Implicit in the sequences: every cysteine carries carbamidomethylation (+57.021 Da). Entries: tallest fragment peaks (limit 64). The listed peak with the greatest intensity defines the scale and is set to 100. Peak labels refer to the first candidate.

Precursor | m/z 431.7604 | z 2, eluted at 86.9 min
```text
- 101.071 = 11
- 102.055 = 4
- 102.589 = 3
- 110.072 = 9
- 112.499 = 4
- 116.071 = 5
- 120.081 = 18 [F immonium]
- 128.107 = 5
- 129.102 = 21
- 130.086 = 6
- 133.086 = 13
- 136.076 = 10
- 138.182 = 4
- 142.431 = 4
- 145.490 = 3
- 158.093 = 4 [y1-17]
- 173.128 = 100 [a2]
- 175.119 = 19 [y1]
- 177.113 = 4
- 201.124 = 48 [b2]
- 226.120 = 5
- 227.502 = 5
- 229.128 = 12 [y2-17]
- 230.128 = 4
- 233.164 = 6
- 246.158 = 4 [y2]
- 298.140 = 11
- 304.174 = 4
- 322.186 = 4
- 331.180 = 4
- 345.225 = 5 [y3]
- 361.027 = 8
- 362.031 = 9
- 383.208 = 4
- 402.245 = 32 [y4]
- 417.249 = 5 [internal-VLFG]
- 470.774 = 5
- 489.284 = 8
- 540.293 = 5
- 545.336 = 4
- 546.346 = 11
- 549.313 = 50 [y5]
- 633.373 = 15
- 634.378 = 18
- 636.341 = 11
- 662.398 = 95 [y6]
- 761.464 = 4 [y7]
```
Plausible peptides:
1. TVLFGVAR (prob. 0.99)
Modified residues: none
Chemical formula: C40H67N11O10
Calculated mass: 861.5072 Da
Error: -1.1 ppm
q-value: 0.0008
Organism: Saccharomyces cerevisiae

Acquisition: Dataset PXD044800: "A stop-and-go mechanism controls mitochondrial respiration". Species sampled: Saccharomyces cerevisiae. The sample: material: mitochondria. The proteins had been digested by trypsin. The mass spectrometer was Orbitrap Exploris 480.